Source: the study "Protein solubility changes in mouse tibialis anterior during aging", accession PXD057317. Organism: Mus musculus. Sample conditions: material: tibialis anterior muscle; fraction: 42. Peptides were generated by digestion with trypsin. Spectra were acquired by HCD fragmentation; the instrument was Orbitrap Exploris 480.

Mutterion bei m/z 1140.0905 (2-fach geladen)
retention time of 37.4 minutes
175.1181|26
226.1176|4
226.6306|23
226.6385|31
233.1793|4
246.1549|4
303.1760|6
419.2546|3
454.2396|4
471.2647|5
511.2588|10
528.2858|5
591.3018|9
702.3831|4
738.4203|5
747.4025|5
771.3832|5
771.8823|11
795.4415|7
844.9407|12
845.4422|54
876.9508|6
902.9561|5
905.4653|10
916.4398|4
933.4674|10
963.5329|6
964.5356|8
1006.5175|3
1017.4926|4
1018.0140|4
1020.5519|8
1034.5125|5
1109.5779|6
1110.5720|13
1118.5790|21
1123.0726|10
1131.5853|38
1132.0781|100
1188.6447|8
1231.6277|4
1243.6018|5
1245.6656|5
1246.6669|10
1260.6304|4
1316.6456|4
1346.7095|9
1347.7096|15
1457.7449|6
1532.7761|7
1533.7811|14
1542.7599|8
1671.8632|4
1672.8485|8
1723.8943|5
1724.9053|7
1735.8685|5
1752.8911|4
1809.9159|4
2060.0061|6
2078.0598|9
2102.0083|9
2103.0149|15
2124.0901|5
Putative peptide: (+304.21)-NGDRGETGPAGPAGPIGPAGAR [near certain]
Error: -3.3 ppm; Intensity explained: 51%; Bond coverage: 15 of 21; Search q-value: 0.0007; Protein match: Collagen alpha-1(I) chain (Col1a1, P11087); Organism: Mus musculus; Precursor neutral mass: 2278.166 Da; Order taken from the database: G2-D3, G5-E6, P9-A10, P12-A13, P15-I16, P18-A19
Peak labels: 175.1181 y1 | 246.1549 y2 | 303.1760 y3 | 471.2647 y5 | 528.2858 y6 | 738.4203 y8 | 795.4415 y9 | 963.5329 y11 | 1020.5519 y12 | 1188.6447 y14 | 1245.6656 y15 | 1346.7095 y16 | 1532.7761 y18 | 844.9407 y19(2+) | 419.2546 b1 | 591.3018 b3 | 747.4025 b4 | 933.4674 b6 | 1034.5125 b7 | 1316.6456 b11 | 771.3832 b14(2+) | 454.2396 y5-NH3 | 511.2588 y6-NH3 | 1457.7449 y17-H2O | 916.4398 b6-NH3 | 905.4653 a6 | 1006.5175 a7 | 1131.5853 parent-NH3(2+) | 226.1176 GPA internal | 1132.0781 parent-NH3(2+) 13C | 1347.7096 y16 13C